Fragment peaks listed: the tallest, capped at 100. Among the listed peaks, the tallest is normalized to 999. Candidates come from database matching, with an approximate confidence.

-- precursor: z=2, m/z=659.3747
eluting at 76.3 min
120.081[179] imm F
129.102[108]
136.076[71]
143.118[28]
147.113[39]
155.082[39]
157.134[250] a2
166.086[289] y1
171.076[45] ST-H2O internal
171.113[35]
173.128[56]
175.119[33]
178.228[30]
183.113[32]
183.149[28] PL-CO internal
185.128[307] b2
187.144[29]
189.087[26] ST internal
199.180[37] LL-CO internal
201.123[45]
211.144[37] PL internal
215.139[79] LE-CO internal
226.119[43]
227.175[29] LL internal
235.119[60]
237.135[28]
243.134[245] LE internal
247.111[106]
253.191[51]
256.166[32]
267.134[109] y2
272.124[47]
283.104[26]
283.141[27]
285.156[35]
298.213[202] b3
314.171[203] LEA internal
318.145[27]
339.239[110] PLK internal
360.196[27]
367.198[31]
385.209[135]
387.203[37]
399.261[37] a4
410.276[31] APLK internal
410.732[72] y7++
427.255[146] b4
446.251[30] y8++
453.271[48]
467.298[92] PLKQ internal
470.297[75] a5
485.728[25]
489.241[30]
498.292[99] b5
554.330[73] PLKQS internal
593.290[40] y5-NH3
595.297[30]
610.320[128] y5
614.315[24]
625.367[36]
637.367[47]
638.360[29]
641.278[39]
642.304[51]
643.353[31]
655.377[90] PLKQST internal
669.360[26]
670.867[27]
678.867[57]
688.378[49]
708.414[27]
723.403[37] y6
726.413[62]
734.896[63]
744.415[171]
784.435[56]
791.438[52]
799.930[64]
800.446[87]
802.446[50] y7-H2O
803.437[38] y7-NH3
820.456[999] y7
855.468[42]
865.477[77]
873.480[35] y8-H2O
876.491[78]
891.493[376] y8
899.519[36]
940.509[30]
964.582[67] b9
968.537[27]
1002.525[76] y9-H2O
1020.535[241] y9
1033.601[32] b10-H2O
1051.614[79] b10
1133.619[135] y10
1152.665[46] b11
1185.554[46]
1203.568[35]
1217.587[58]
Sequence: ALLEAPLKQSTF (0.99)
Mods: none
Error: +0.6 ppm
Matched intensity: 65%
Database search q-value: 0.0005
Observed mass: 1316.735 Da

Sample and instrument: Sample source (organism): Homo sapiens. Proteolytic enzyme: trypsin. The mass spectrometer used was Orbitrap Fusion Lumos, with HCD as the fragmentation method.